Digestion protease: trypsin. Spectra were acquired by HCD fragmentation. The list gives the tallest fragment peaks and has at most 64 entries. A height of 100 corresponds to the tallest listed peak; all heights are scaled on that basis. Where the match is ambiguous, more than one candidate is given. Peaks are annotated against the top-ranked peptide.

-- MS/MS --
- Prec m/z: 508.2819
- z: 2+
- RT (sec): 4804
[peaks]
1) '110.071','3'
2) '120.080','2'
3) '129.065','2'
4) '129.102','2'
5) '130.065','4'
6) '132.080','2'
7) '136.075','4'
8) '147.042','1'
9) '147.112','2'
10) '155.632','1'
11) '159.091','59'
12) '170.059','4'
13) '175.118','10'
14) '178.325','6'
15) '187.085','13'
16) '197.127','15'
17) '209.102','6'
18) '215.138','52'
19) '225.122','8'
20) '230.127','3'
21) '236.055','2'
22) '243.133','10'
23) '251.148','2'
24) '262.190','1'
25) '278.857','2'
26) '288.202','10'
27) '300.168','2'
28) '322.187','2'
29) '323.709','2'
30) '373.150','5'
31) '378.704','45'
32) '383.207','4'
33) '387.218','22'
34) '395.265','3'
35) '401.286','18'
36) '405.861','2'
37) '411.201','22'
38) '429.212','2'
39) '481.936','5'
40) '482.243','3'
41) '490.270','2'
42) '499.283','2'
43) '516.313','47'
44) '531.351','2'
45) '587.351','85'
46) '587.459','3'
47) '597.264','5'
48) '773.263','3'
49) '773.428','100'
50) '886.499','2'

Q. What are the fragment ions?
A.
175.118	y1
288.202	y2
401.286	y3
516.313	y4
587.351	y5
773.428	y6
387.218	y6^2
243.133	b2
429.212	b3
378.704	y6-NH3^2
225.122	b2-H2O
411.201	b3-H2O
482.243	b4-H2O
597.264	b5-H2O
215.138	a2
300.168	internal LW
373.150	internal WAD
159.091	W immonium

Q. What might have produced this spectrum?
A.
  ELWADLLR (99%)